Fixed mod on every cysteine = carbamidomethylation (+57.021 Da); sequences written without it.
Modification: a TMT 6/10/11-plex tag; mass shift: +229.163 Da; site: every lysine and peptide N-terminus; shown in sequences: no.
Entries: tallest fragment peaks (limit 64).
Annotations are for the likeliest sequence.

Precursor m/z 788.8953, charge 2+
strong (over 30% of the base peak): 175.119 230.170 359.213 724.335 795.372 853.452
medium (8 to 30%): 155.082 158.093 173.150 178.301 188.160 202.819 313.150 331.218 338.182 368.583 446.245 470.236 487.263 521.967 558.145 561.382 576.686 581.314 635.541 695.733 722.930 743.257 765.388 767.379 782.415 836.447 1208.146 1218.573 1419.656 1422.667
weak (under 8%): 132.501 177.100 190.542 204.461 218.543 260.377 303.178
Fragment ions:
175.12 y1
303.18 y3
487.26 y5
782.42 y8
853.45 y9
1218.57 y12
359.21 b1
446.25 b2
724.34 b4
795.37 b5
158.09 y1-17
470.24 y5-17
765.39 y8-17
331.22 a1
581.31 a3
767.38 a5
313.15 int PSGA
230.17 cleaved tag
Match: ESYDAPPTPSGAR, 99%
Formula: C65[13C]4H106N17[15N]O24
Monoisotopic mass: 1575.7732 Da
Error: +1.8 ppm
Matched intensity: 72%
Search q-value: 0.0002
Organism: Mus musculus
Precursor neutral mass: 1575.776 Da

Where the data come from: The biological material was derived from Mus musculus. Recorded for this sample: material: spinal cord, Triton X-100 insoluble fraction; extract: 0.5% Triton X-100 insoluble fraction. The peptides come from proteins digested with trypsin. Which instrument? Orbitrap Fusion Lumos.